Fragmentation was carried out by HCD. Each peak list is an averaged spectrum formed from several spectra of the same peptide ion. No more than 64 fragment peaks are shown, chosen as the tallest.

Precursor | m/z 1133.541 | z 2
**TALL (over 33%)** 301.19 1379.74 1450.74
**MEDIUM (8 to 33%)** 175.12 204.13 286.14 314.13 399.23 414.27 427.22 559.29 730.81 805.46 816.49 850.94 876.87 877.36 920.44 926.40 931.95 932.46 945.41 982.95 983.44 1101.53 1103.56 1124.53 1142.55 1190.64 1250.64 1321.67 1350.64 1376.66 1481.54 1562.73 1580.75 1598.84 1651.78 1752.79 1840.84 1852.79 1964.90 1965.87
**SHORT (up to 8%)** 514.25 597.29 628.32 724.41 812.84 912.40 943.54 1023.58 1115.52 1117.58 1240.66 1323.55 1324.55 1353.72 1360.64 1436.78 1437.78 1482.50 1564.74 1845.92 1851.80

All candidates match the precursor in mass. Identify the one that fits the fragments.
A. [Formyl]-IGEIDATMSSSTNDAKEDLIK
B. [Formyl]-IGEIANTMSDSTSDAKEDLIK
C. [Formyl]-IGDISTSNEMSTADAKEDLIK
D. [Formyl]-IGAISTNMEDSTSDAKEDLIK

C
Number of matched b and y ions: 1 for A, 3 for B, 13 for C and 4 for D.

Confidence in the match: very likely
Could also be: IGDIS[Formyl]TSNEMSTADAKEDLIK, long shot
Peak labels under the best match:
| m/z | ion |
|---|---|
| 1450.74 | y13 |
| 314.13 | b3 |
| 427.22 | b4 |
| 1124.53 | p-H2O^2 |
| 1321.67 | y12 |
| 1190.64 | y11 |
| 816.49 | y7 |
| 1651.78 | y15 |
| 1103.56 | y10 |
| 945.41 | b9 |
| 286.14 | a3 |
| 920.44 | y17^2 |
| 399.23 | a4 |
| 1752.79 | y16 |
| 1564.74 | y14 |
| 514.25 | b5 |
| 597.29 | b6-H2O |